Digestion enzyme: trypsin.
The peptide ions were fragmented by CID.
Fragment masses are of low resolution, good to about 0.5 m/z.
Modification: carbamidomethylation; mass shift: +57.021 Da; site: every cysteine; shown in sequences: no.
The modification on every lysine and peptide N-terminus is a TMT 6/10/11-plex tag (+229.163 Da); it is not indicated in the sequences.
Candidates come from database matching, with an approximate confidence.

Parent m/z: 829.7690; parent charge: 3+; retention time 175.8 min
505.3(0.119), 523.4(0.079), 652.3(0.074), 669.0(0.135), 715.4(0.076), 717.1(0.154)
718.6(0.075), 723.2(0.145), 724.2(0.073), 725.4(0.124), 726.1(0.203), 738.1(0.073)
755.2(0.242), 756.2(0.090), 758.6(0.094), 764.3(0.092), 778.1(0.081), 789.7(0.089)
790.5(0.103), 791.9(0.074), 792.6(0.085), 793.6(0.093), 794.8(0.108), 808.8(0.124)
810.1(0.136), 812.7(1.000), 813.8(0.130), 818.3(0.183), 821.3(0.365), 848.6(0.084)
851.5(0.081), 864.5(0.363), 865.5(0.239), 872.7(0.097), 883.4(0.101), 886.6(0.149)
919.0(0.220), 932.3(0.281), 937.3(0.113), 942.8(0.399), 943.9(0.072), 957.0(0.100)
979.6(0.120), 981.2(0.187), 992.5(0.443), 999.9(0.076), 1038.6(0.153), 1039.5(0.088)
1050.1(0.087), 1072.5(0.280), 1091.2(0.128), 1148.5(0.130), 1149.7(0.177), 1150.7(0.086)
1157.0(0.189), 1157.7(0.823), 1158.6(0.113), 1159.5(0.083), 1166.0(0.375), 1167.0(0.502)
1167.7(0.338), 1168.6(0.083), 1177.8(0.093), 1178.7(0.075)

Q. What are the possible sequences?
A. DGSYAWEIKDFLVSQDR
Estimated probability: 0.99
Could also be: none found

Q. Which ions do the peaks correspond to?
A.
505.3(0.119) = y4, 523.4(0.079) = unassigned, 652.3(0.074) = b4, 669.0(0.135) = y9^2, 715.4(0.076) = y16^3, 717.1(0.154) = unassigned
718.6(0.075) = unassigned, 723.2(0.145) = b5, 724.2(0.073) = b5 M+1, 725.4(0.124) = y10^2, 726.1(0.203) = unassigned, 738.1(0.073) = unassigned
755.2(0.242) = b9^2, 756.2(0.090) = unassigned, 758.6(0.094) = unassigned, 764.3(0.092) = unassigned, 778.1(0.081) = unassigned, 789.7(0.089) = unassigned
790.5(0.103) = unassigned, 791.9(0.074) = unassigned, 792.6(0.085) = unassigned, 793.6(0.093) = unassigned, 794.8(0.108) = unassigned, 808.8(0.124) = unassigned
810.1(0.136) = unassigned, 812.7(1.000) = b10^2, 813.8(0.130) = unassigned, 818.3(0.183) = unassigned, 821.3(0.365) = unassigned, 848.6(0.084) = unassigned
851.5(0.081) = unassigned, 864.5(0.363) = y7, 865.5(0.239) = y7 M+1, 872.7(0.097) = unassigned, 883.4(0.101) = unassigned, 886.6(0.149) = unassigned
919.0(0.220) = unassigned, 932.3(0.281) = unassigned, 937.3(0.113) = unassigned, 942.8(0.399) = b12^2, 943.9(0.072) = unassigned, 957.0(0.100) = unassigned
979.6(0.120) = y8, 981.2(0.187) = unassigned, 992.5(0.443) = b13^2, 999.9(0.076) = y14^2, 1038.6(0.153) = unassigned, 1039.5(0.088) = unassigned
1050.1(0.087) = unassigned, 1072.5(0.280) = unassigned, 1091.2(0.128) = unassigned, 1148.5(0.130) = unassigned, 1149.7(0.177) = unassigned, 1150.7(0.086) = unassigned
1157.0(0.189) = b16^2, 1157.7(0.823) = unassigned, 1158.6(0.113) = unassigned, 1159.5(0.083) = unassigned, 1166.0(0.375) = unassigned, 1167.0(0.502) = unassigned
1167.7(0.338) = unassigned, 1168.6(0.083) = unassigned, 1177.8(0.093) = unassigned, 1178.7(0.075) = unassigned

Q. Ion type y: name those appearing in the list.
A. y4, y7, y8, y9, y10, y14 and y16.

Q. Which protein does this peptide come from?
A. LRP chaperone MESD (Mesd, Q9ERE7), residues 154 to 170.